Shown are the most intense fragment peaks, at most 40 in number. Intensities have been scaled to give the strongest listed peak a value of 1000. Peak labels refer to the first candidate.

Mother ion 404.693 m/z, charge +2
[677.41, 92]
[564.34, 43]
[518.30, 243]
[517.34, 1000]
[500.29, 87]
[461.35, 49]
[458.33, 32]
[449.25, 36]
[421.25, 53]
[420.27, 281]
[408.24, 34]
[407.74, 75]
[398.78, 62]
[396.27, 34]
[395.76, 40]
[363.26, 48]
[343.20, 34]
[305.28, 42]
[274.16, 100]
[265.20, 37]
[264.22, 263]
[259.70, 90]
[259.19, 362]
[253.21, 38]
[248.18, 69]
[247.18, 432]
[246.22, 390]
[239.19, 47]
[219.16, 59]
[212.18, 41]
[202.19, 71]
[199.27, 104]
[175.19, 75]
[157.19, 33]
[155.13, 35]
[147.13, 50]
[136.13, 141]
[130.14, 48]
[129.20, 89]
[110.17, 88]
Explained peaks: 517.34 y5; 259.19 y5^2; 420.27 y4; 264.22 a2; 518.30 y5 iso1; 136.13 Y immonium; 274.16 b2-H2O; 500.29 y5-NH3; 175.19 y1; 421.25 y4 iso1; 363.26 y3; 395.76 precursor-H2O^2; 157.19 y1-H2O
Assignment: QYPGGMR (almost certain)
PTMs: none; Theoretical neutral mass: 807.3698 Da; Source protein: DNA-directed RNA polymerase subunit beta (Nmar_0347, A9A459); Position in protein: 757-763; Taxon: Nitrosopumilus maritimus; Observed mass: 807.371 Da

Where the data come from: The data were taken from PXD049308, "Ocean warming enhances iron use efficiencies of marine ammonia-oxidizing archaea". The sample derives from Nitrosopumilus maritimus SCM1. Sample details: strain: SCM1; material: whole cells; medium: trace metal clean medium with 1 mM ammonia. The proteins underwent trypsin digestion. The experiment used Orbitrap Fusion as its mass spectrometer. Low-resolution MS/MS; allow 0.5 m/z on fragment masses.